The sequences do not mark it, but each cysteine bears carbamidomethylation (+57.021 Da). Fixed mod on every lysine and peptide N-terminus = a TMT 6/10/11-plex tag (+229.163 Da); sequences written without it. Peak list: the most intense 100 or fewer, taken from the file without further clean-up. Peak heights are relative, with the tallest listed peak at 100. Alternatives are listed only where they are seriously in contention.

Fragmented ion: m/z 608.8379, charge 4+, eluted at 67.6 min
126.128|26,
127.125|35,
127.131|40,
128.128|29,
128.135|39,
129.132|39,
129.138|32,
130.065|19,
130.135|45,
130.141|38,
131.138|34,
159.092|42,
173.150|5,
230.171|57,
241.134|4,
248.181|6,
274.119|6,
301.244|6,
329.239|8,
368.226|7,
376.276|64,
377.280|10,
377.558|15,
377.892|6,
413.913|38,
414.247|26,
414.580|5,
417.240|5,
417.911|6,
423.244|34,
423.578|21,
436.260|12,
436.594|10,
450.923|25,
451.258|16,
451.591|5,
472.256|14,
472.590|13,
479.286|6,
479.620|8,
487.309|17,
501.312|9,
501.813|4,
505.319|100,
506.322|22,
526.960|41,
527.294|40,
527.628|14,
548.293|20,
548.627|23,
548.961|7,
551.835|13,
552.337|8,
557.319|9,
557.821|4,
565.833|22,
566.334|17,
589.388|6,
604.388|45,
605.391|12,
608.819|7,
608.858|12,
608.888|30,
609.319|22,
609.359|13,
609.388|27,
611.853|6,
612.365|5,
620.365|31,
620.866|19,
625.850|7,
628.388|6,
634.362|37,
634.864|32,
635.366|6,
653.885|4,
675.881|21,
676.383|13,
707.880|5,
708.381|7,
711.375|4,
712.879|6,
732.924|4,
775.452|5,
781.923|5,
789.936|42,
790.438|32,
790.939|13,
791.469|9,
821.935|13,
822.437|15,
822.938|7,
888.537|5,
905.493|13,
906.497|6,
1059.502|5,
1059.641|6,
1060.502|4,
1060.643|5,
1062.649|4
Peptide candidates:
#1 RKEEEHM(ox)IDWVEK (prob. 99%)
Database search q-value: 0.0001
Source protein: ATP synthase peripheral stalk subunit b, mitochondrial (Atp5pb, Q9CQQ7)
Organism: Mus musculus
Precursor neutral mass: 2431.322 Da
Marked peaks:
126.128,tag reporter
127.125,tag reporter
127.131,tag reporter
128.128,tag reporter
128.135,tag reporter
129.132,tag reporter
129.138,tag reporter
130.135,tag reporter
130.141,tag reporter
131.138,tag reporter
159.092,imm(W)
230.171,whole tag
376.276,y1
377.280,y1 isotope
377.558,b5+++
377.892,b5+++ isotope
423.244,b6+++
423.578,b6+++ isotope
472.256,b7+++
472.590,b7+++ isotope
487.309,y2-H2O
501.312,b4++
501.813,b4++ isotope
505.319,y2
506.322,y2 isotope
548.293,b9+++
548.627,b9+++ isotope
548.961,b9+++ 2nd isotope
557.319,b5-NH3++
557.821,b5-NH3++ isotope
565.833,b5++
566.334,b5++ isotope
604.388,y3
605.391,y3 isotope
625.850,b6-NH3++
634.362,b6++
634.864,b6++ isotope
635.366,b6++ 2nd isotope
707.880,b7++
708.381,b7++ isotope
821.935,b9++
822.437,b9++ isotope
822.938,b9++ 2nd isotope
905.493,y5
906.497,y5 isotope

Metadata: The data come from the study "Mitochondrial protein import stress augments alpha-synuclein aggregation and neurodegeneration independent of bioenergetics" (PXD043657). Species sampled: Mus musculus. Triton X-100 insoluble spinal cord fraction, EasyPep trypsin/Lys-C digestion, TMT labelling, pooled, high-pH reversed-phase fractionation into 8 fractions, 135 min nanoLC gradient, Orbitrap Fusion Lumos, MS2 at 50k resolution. Sample details: material: spinal cord, Triton X-100 insoluble fraction; extract: 0.5% Triton X-100 insoluble fraction. Digestion enzyme: trypsin. What were the spectra measured on? Orbitrap Fusion Lumos.